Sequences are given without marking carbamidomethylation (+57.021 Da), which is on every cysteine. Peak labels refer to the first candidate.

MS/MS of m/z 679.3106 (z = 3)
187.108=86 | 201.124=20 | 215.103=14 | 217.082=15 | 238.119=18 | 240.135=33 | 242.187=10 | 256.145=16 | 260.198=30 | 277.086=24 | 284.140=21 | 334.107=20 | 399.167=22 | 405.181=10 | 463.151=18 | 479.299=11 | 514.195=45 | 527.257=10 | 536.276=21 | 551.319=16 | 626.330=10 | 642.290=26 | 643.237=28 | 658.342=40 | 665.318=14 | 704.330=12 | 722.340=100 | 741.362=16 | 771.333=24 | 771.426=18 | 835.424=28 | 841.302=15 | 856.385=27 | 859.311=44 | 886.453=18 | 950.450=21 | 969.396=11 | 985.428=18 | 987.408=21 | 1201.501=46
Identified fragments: 260.198 = y2; 536.276 = y4; 665.318 = y5; 722.340 = y6; 835.424 = y7; 950.450 = y8; 215.103 = b2; 626.330 = b5; 741.362 = b6; 856.385 = b7; 985.428 = b8; 1201.501 = b10; 242.187 = y2-H2O; 658.342 = y6-CH4SO; 704.330 = y6-H2O; 771.426 = y7-CH4SO; 886.453 = y8-CH4SO; 187.108 = a2; 217.082 = TD internal; 256.145 = PW-CO internal; 277.086 = EM[Oxidation] internal; 284.140 = PW internal; 334.107 = GEM[Oxidation] internal; 399.167 = PWD internal; 405.181 = M[Oxidation]EK internal; 463.151 = GEM[Oxidation]E internal; 514.195 = PWDD internal; 643.237 = PWDDE internal
Ranked matches:
1. DVKPWDDETDLGEM[Oxidation]EKL 0.99
Elemental formula: C87H134N20O34S; Theoretical neutral mass: 2034.9092 Da; Precursor mass error: +0.4 ppm; Intensity explained: 75%; Cleavages seen: 11 of 16; Observed mass: 2034.910 Da; Residues whose order the peaks leave open: D1-V2, K3-W5, M14-E15, K16-L17

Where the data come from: Sample from Caenorhabditis elegans. Sample details: strain: syp-4::ha(ie29); gfp::cosa-1(meIs8); genotype: HA-tagged SYP-4, GFP-tagged COSA-1; material: meiotic nuclei from germline; time: young adult (48 hours after L1); medium: peptone-enriched nematode growth medium with E. coli OP50; treatment: bait: anti-HA antibody (SYP-4::HA); extract: anti-HA immunoprecipitation, in-gel digestion. The peptides come from proteins digested with chymotrypsin.